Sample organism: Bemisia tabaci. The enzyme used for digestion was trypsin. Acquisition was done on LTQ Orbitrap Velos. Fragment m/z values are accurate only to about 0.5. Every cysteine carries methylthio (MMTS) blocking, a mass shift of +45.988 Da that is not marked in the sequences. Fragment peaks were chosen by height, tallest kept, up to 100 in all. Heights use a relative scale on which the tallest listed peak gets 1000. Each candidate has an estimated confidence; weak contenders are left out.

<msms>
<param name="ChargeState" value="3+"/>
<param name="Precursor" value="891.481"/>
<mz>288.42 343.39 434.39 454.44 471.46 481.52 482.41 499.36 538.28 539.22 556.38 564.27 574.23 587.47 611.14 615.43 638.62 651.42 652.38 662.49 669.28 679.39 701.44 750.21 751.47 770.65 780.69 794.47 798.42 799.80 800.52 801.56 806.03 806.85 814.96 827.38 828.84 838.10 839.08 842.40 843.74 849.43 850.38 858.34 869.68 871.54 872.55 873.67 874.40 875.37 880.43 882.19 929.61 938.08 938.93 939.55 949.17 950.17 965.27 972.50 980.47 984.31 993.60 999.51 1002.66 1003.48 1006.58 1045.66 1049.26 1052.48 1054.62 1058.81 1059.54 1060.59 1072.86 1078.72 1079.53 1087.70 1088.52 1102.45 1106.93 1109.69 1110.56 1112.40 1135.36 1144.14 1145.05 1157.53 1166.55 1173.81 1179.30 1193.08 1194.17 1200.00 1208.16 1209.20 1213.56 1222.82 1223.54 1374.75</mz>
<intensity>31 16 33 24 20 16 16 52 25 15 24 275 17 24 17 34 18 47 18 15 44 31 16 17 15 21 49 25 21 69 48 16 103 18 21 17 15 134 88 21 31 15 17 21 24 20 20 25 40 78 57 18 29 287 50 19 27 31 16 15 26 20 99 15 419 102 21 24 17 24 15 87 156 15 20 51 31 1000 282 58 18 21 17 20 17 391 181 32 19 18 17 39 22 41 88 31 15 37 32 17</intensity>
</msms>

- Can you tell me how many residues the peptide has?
  25 amino acid residues.

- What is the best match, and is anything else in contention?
  TGVQLGLESLNTAIYQLAGKPDDLR [secure]

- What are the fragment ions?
  - b5, 499.36
- b6-H2O, 538.28
- b6, 556.38
- y5, 615.43
- b7-H2O, 651.42
- b7-H2O isotope, 652.38
- b7, 669.28
- b8, 798.42
- y7, 800.52
- y7 isotope, 801.56
- y22+++, 806.03
- y15++, 838.10
- y8, 871.54
- y17++, 938.08
- b10-H2O, 980.47
- y18-H2O++, 993.60
- y18++, 1002.66
- y19++, 1059.54
- y20++, 1087.70
- y21++, 1144.14
- b23++, 1193.08
- y22++, 1208.16

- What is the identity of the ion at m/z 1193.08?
  m/z 1193.08 corresponds to b23++, i.e. the first 23 residues (TGVQLGLESLNTAIYQLAGKPDD), charge 2+.

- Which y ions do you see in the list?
  y5, y7, y8, y15, y17, y18, y19, y20, y21 and y22.